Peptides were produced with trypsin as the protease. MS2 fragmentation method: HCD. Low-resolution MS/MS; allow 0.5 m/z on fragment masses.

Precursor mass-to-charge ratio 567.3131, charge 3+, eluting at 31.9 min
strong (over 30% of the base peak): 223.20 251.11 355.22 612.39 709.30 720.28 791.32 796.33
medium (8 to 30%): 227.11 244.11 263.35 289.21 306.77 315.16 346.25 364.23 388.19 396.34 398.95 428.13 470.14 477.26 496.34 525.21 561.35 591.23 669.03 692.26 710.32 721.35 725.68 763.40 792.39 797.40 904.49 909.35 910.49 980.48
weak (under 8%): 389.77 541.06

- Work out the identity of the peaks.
  289.21 -> y2; 388.19 -> y3; 525.21 -> y4; 263.35 -> y4²⁺; 306.77 -> y5²⁺; 709.30 -> y6; 355.22 -> y6²⁺; 796.33 -> y7; 909.35 -> y8; 980.48 -> y9; 669.03 -> y13²⁺; 725.68 -> y14²⁺; 251.11 -> b2; 364.23 -> b3; 477.26 -> b4; 591.23 -> b6; 720.28 -> b7; 791.32 -> b8; 396.34 -> b8²⁺; 904.49 -> b9; 496.34 -> b10²⁺; 763.40 -> b15²⁺; 223.20 -> a2; 346.25 -> b3-H2O or y6-H2O²⁺; 612.39 -> y12²⁺ or y5; 692.26 -> y6-NH3 or a7; 561.35 -> precursor-H2O³⁺; 710.32 -> y6+i; 721.35 -> b7+i; 792.39 -> b8+i; 797.40 -> y7+i; 910.49 -> y8+i

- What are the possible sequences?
  1) HLIIGGEALSPSHVNR: 99%

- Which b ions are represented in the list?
  b2, b3, b4, b6, b7, b8, b9, b10 and b15.